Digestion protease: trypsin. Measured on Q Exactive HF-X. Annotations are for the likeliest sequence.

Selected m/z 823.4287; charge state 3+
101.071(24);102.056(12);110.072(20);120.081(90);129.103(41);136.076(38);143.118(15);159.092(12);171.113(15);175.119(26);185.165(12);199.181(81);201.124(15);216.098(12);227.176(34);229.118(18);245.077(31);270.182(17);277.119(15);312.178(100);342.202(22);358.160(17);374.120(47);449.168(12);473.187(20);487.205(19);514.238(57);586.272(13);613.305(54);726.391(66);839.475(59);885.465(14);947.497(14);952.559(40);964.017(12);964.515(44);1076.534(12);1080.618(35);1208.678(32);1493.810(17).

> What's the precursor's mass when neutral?
By the relation M = (m/z − 1.00728) × 3, M is 2467.264 Da.

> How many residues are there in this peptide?
Length: 21 residues.

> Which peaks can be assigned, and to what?
175.119 y1; 312.178 y2; 514.238 y4; 613.305 y5; 726.391 y6; 839.475 y7; 952.559 y8; 1080.618 y9; 1208.678 y10; 1493.810 y13; 885.465 y15(2+); 227.176 b2; 342.202 b3; 199.181 a2; 201.124 int. LD-CO; 229.118 int. LD; 245.077 int. DE; 277.119 int. FE; 358.160 int. LDE; 374.120 int. DEE; 449.168 int. FEGD; 473.187 int. DEEV; 487.205 int. LDEE; 101.071 immonium Q; 102.056 immonium E; 110.072 immonium H; 120.081 immonium F

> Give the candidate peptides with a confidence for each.
1. ILDEEVFEGDIQQLLLVSDHR: very high